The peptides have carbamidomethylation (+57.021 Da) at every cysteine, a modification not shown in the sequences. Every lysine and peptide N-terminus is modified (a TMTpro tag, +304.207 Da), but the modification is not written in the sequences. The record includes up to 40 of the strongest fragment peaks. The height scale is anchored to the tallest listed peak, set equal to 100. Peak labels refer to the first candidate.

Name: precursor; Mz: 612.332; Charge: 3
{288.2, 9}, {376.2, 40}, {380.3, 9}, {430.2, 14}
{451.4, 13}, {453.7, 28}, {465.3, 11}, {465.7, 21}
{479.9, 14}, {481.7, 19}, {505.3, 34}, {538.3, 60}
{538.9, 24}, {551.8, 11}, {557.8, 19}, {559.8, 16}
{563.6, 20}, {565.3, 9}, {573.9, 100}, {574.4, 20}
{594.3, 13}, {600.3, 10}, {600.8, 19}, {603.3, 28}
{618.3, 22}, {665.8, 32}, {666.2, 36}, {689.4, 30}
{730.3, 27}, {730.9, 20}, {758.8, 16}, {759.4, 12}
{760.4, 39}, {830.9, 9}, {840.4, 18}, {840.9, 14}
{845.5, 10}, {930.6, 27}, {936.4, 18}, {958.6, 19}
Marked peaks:
y4 376.2
y5 505.3
y6 618.3
y7 689.4
y8 760.4
b7 2+ 538.3
b8 2+ 573.9
b10 2+ 666.2
b11 2+ 730.3
b12 2+ 759.4
b14 2+ 830.9
y6-H2O or b9-H2O 2+ 600.3
Peptide call: TALEENLAALEGGSR
Probability: 90%
Modifications: only the fixed ones
Monoisotopic mass: 1833.9757 Da
Bonds covered: 7 of 14
Source protein: Cystathionine gamma-synthase (KY5_5095, A0A291QF77)
Position in protein: 61-75
Organism: Streptomyces formicae
Precursor neutral mass: 1833.974 Da
Residues whose order the peaks leave open: T1-L7, G13-S14

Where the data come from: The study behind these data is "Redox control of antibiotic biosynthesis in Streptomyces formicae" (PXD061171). Taxon: Streptomyces formicae. The proteins were cleaved with trypsin. For these measurements the instrument was Orbitrap Eclipse and fragmentation was done by CID. Fragments were measured at unit resolution, so match them within 0.5 m/z.